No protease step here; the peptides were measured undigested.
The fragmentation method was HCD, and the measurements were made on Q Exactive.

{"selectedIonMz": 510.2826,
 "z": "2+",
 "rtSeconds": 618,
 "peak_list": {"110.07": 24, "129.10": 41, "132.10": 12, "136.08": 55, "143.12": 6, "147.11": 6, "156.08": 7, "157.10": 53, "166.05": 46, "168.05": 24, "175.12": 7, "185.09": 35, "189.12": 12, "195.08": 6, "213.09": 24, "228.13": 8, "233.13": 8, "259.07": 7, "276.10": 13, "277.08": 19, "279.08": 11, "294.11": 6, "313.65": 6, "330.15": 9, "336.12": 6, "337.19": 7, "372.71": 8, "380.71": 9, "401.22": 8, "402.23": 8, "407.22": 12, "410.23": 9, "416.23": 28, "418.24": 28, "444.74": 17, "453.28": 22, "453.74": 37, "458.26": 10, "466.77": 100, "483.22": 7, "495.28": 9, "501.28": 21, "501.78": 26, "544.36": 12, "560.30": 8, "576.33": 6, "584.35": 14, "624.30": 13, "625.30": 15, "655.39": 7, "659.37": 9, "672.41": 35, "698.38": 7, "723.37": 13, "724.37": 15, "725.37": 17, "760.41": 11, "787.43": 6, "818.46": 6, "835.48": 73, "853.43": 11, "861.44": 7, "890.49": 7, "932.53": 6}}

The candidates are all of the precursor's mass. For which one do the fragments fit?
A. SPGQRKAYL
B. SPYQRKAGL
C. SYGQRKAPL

B, peptide SPYQRKAGL.

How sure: 0.90
Explained peaks:
| m/z | ion |
|---|---|
| 132.10 | y(1)+ |
| 136.08 | Imm-Y |
| 157.10 | a(2)+ |
| 185.09 | b(2)+ |
| 189.12 | y(2)+ |
| 330.15 | b(3)-H2O+ |
| 380.71 | b(6)++ |
| 407.22 | b(7)-H2O++ |
| 416.23 | b(7)++ |
| 418.24 | y(7)++ |
| 444.74 | b(8)++ |
| 458.26 | y(8)-NH3++ |
| 466.77 | y(8)++ |
| 501.28 | precursor-H2O++ |
| 501.78 | precursor-NH3++ |
| 544.36 | y(5)+ |
| 576.33 | int. YQRK |
| 655.39 | y(6)-NH3+ |
| 672.41 | y(6)+ |
| 760.41 | b(6)+ |
| 818.46 | y(7)-NH3+ |
| 835.48 | y(7)+ |
| 932.53 | y(8)+ |